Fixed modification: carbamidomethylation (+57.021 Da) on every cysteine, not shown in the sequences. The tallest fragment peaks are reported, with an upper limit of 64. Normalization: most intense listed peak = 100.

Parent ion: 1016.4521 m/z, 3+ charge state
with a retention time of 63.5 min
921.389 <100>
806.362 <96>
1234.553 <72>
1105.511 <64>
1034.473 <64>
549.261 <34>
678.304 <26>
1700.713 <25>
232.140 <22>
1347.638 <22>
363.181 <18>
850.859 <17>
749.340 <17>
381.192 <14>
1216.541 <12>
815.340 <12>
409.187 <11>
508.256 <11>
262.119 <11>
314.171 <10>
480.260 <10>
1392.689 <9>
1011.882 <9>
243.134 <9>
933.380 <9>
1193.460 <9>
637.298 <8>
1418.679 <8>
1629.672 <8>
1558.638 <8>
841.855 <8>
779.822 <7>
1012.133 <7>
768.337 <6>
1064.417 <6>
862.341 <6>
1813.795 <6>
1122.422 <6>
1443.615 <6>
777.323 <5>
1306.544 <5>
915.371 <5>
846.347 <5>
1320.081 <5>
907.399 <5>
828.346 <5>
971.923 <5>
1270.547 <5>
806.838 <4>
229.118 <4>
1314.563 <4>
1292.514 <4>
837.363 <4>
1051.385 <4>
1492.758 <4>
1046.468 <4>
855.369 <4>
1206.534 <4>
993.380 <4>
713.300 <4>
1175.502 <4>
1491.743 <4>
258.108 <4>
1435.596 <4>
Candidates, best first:
1) GFGFVEMSSDKEEDAAIEALDGAEWMGR (prob. 0.99)
Modifications: none
Formula: C131H195N33O47S2
Monoisotopic mass: 3046.3325 Da
Precursor error: +0.7 ppm
Bond coverage: 21 of 27
Stretches of unproven order: G1-G3, S9-E12, G27-R28
Explained peaks:
232.140	y2
363.181	y3
549.261	y4
678.304	y5
749.340	y6
806.362	y7
921.389	y8
1034.473	y9
1105.511	y10
1234.553	y11
1347.638	y12
1418.679	y13
1270.547	y23++
1320.081	y24++
262.119	b3
409.187	b4
508.256	b5
637.298	b6
768.337	b7
855.369	b8
1314.563	b12
1443.615	b13
1558.638	b14
779.822	b14++
1629.672	b15
815.340	b15++
1700.713	b16
850.859	b16++
1813.795	b17
907.399	b17++
971.923	b18++
1216.541	y11-H2O
837.363	b8-H2O
713.300	b13-H2O++
841.855	b16-H2O++
381.192	a4
480.260	a5
229.118	internal VE
243.134	internal IE
258.108	internal DAA
314.171	internal AIE

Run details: Organism(s): Synechocystis sp. PCC 6803 substr. GT-I. Conditions of this sample: strain: PCC 6803 substrain GT-I; material: cells; medium: BG-11; setting: turbidostat photobioreactor, artificial day-night light regime, 7% CO2. The digesting enzyme was trypsin. Acquisition: HCD on Q Exactive HF.